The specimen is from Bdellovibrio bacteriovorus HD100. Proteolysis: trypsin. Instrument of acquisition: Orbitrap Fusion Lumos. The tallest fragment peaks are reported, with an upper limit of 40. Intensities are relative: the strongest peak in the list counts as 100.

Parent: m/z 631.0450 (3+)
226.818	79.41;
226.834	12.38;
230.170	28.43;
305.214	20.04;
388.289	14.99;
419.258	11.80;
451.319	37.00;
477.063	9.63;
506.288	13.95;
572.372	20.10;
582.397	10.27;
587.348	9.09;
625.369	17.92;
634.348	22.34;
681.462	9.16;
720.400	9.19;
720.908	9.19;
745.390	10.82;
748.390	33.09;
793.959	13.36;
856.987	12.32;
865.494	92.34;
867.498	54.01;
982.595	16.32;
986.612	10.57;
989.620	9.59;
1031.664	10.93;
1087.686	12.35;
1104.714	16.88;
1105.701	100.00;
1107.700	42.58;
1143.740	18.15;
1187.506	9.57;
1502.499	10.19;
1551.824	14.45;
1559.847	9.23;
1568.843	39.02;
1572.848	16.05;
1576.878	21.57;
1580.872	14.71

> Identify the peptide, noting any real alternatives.
[+304.2071]-NSQNPYK[+304.2071]K[+304.2071] (high)

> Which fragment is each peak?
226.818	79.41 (n/a);
226.834	12.38 (n/a);
230.170	28.43 (n/a);
305.214	20.04 (intact tag);
388.289	14.99 (n/a);
419.258	11.80 (b1);
451.319	37.00 (y1);
477.063	9.63 (n/a);
506.288	13.95 (b2);
572.372	20.10 (y4^2);
582.397	10.27 (n/a);
587.348	9.09 (n/a);
625.369	17.92 (precursor-17^3);
634.348	22.34 (b3);
681.462	9.16 (n/a);
720.400	9.19 (a4);
720.908	9.19 (b7^2);
745.390	10.82 (n/a);
748.390	33.09 (b4);
793.959	13.36 (n/a);
856.987	12.32 (n/a);
865.494	92.34 (n/a);
867.498	54.01 (n/a);
982.595	16.32 (n/a);
986.612	10.57 (n/a);
989.620	9.59 (n/a);
1031.664	10.93 (n/a);
1087.686	12.35 (n/a);
1104.714	16.88 (n/a);
1105.701	100.00 (n/a);
1107.700	42.58 (n/a);
1143.740	18.15 (y4);
1187.506	9.57 (n/a);
1502.499	10.19 (n/a);
1551.824	14.45 (n/a);
1559.847	9.23 (n/a);
1568.843	39.02 (n/a);
1572.848	16.05 (n/a);
1576.878	21.57 (n/a);
1580.872	14.71 (n/a)

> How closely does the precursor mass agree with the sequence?
We calculate m/z 631.0454, so the error is -0.7 ppm.

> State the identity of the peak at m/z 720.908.
m/z 720.908 is identified as b7^2, representing the first 7 residues (NSQNPYK), charge 2+.

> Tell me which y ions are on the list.
y1 and y4.

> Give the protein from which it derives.
Putative membrane protein (Bd2826, Q6MJF2), residues 258 to 265.